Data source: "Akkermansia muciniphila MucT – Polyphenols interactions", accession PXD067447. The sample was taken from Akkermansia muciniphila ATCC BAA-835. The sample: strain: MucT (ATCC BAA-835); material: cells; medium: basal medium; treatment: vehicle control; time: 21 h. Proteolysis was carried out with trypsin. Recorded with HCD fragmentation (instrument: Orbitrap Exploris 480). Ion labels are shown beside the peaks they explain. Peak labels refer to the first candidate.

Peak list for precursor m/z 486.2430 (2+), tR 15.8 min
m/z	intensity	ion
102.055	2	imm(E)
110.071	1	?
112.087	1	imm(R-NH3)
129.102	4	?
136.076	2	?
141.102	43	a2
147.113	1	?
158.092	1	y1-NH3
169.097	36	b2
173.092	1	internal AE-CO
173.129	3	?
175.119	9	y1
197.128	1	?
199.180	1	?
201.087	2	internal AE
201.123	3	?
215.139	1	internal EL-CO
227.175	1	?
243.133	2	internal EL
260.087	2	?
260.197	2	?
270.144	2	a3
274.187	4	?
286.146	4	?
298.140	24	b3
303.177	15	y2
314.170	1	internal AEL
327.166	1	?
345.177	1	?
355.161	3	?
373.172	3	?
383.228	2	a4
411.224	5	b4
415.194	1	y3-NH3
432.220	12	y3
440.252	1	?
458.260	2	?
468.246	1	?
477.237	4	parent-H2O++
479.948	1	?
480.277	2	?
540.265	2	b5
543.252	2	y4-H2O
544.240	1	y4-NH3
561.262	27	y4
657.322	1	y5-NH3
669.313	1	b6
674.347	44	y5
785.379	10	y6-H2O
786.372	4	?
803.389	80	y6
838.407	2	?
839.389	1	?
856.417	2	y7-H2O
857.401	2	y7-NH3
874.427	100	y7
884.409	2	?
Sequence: PAELEEQR [confident]
Precursor error: -0.5 ppm; Matched intensity: 89%; Cleavages seen: 7 of 7; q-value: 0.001; Protein match: Phosphoenolpyruvate carboxykinase [GTP] (pckG, B2URF0); Position in protein: 593-600; Species: Akkermansia muciniphila; Precursor neutral mass: 970.471 Da; Peptide ends: one end was not made by the enzyme